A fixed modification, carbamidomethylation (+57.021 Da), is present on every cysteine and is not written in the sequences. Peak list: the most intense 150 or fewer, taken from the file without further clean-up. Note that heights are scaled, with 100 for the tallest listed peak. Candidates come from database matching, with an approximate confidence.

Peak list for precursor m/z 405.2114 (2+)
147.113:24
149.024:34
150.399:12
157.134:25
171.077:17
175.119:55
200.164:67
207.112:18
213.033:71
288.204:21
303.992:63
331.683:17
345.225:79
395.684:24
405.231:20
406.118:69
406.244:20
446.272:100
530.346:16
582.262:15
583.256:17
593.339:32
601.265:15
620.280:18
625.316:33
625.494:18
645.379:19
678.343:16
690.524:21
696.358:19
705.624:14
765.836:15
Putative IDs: {"ESFTGLR": "firm, 98%"}
Molecular formula: C35H56N10O12 | Explained intensity: 30% | Backbone bonds with an ion: 5 of 6 | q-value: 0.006 | Protein match: Trimethyllysine dioxygenase, mitochondrial (tmlhe, E7F0M9) | Organism: Danio rerio | Neutral mass: 808.408 Da
Assigned peaks:
m/z 175.12: y1
m/z 288.20: y2
m/z 331.68: y6-H2O^2
m/z 345.23: y3
m/z 446.27: y4
m/z 593.34: y5

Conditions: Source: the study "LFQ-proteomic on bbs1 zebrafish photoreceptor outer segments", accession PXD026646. Organism of origin: Danio rerio. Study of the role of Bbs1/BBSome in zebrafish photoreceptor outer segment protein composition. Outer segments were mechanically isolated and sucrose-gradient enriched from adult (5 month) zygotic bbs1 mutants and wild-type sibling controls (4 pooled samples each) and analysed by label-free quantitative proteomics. The sample: material: photoreceptor outer segments (retina); genotype: bbs1 knockout; time: adult, 5 months; extract: sucrose gradient enriched outer segments. Enzyme used for proteolysis: trypsin. Peptides were fragmented with HCD and the spectra were recorded on Q Exactive HF.